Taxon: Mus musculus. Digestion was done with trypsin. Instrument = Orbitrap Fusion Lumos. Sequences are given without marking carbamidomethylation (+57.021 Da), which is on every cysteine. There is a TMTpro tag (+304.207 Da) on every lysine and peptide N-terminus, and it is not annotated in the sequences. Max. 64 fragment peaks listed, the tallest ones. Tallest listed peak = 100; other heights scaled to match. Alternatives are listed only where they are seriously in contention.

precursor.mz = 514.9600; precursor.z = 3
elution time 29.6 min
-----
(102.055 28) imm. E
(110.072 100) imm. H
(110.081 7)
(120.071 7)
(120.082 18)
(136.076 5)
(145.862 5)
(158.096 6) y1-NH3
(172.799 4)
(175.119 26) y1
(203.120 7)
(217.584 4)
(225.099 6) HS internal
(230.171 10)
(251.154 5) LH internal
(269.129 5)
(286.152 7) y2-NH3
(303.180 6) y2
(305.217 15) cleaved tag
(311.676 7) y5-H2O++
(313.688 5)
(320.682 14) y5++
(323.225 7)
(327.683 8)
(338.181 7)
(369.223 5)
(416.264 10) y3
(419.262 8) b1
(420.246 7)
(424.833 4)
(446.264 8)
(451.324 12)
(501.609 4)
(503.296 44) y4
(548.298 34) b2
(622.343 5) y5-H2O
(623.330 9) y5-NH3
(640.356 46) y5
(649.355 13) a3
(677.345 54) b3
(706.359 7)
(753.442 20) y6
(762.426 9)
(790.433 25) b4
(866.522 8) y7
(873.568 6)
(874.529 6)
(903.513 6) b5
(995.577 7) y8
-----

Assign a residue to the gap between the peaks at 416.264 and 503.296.
Taking the difference yields 87.032, in agreement with serine (S), residue mass 87.032.

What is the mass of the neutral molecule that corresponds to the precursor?
By the relation M = (m/z − 1.00728) × 3, M is 1541.858 Da.

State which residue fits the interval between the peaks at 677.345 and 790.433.
The residue mass of leucine or isoleucine (L/I) is 113.084, which matches the gap of 113.088.

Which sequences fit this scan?
NEELLHSIQR, 99%